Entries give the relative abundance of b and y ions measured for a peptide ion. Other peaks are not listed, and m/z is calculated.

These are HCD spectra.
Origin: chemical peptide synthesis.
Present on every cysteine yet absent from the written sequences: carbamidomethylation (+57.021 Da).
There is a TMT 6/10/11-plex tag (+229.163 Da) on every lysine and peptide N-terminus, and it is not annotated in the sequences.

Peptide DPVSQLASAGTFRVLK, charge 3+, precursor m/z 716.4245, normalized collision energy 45
345.20	100	b1
376.28	69	y1
442.25	19	b2
489.36	35	y2
541.32	22	b3
560.86	3	y8++
588.43	18	y3
604.37	4	y9++
628.35	15	b4
696.43	3	y11++
756.41	32	b5
760.46	5	y12++
803.98	8	y13++
853.51	4	y14++
869.49	13	b6
902.04	9	y15++
940.53	7	b7
1027.56	4	b8
1049.67	8	y7
1207.74	15	y9
1278.77	19	y10
1391.86	8	y11
1606.95	8	y13

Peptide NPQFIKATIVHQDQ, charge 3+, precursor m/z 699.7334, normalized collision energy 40
147.08	24	y1
262.10	9	y2
344.21	87	b1
390.16	6	y3
441.27	3	b2
527.22	16	y4
569.32	24	b3
593.87	31	b6++
626.29	2	y5
629.39	34	b7++
679.91	100	b8++
716.39	18	b4
736.46	50	b9++
785.99	30	b10++
829.48	9	b5
1257.77	1	b7

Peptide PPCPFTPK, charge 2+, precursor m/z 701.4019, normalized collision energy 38
327.22	8	b1
376.28	15	y1
424.28	1	b2
473.33	100	y2
574.38	18	y3
584.31	24	b3
681.36	1	b4
721.44	4	y4
818.50	31	y5
828.43	9	b5
929.48	13	b6
978.53	4	y6
1075.58	14	y7

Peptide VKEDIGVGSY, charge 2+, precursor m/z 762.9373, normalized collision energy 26
182.08	6	y1
269.11	4	y2
326.13	4	y3
329.24	6	b1
425.20	3	y4
482.22	3	y5
522.33	23	b5++
550.84	32	b6++
595.31	8	y6
600.37	95	b7++
628.88	54	b8++
672.40	100	b9++
686.50	2	b2
815.54	3	b3
930.57	14	b4
1043.65	8	b5
1100.67	8	b6
1196.64	6	y9
1199.74	5	b7
1256.76	2	b8

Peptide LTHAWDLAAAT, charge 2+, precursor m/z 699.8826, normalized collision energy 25
191.10	2	y2
343.25	1	b1
419.74	6	b5++
477.26	52	b6++
533.80	59	b7++
569.32	100	b8++
581.36	3	b3
604.83	88	b9++
640.35	26	b10++
652.40	6	b4
838.48	3	b5
953.50	3	b6
1066.59	2	b7
1137.63	2	b8